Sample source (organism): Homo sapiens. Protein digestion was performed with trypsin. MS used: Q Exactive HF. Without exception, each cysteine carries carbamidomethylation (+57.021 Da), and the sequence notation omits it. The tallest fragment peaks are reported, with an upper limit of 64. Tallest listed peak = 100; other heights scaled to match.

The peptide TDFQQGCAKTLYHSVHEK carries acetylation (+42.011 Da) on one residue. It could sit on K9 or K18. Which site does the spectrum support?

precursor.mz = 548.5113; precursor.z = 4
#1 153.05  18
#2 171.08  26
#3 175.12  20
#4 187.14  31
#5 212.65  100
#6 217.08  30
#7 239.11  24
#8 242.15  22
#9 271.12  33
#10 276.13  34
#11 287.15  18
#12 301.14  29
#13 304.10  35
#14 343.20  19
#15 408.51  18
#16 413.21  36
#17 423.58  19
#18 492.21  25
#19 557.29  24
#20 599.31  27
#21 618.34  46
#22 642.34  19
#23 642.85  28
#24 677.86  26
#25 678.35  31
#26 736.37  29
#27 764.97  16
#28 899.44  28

The modification must be on K9, not on K18, to fit y3 at 413.21, y6 at 736.37 and y7 at 899.44. The site turns out to be K9: TDFQQGCAK(+42.01)TLYHSVHEK.

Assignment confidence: 99%
Matched peaks: 413.21 y3, 678.35 y11++ iso1, 217.08 b2, 736.37 y6, 899.44 y7, 642.85 y10++ iso1, 599.31 y5, 677.86 y11++, 492.21 b4, 557.29 y9++, 343.20 int(AK(+42.01)T), 642.34 y10++